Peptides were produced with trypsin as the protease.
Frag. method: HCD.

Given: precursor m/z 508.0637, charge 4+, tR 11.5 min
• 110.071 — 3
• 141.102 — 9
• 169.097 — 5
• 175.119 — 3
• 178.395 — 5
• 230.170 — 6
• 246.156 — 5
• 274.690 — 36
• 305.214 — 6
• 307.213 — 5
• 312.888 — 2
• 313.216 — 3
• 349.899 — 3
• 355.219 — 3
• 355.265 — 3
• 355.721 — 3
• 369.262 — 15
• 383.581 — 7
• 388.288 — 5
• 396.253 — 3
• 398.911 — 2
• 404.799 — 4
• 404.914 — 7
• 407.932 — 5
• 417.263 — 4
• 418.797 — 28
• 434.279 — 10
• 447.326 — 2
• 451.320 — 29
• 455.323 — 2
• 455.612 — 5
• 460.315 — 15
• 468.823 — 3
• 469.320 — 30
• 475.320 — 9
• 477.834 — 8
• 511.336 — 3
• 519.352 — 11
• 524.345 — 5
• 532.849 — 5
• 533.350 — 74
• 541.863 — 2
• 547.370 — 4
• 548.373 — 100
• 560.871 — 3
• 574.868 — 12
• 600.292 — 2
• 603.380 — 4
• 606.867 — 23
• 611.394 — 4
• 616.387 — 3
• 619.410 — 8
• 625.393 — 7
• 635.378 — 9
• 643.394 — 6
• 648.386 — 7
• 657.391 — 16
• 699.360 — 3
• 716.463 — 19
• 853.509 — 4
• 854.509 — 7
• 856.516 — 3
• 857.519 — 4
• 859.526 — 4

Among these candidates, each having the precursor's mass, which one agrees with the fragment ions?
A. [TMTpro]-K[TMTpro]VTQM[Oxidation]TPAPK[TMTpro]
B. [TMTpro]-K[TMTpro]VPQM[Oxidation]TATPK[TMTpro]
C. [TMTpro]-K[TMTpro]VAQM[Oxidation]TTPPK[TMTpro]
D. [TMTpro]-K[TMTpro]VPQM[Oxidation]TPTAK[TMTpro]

The answer is A. Matched b and y ions stand at 11 for A, 5 for B, 5 for C and 3 for D.

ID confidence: 99%
Fragment ions: 141.10 -> int. PA-CO, 169.10 -> int. PA, 274.69 -> y2 2+, 305.21 -> cleaved tag, 369.26 -> b1 2+, 418.80 -> b2 2+, 451.32 -> y1, 460.32 -> b3-H2O 2+, 469.32 -> b3 2+, 524.35 -> b4-H2O 2+, 533.35 -> b4 2+, 548.37 -> y2, 606.87 -> b5 2+, 619.41 -> y3, 648.39 -> b6-H2O 2+, 657.39 -> b6 2+, 716.46 -> y4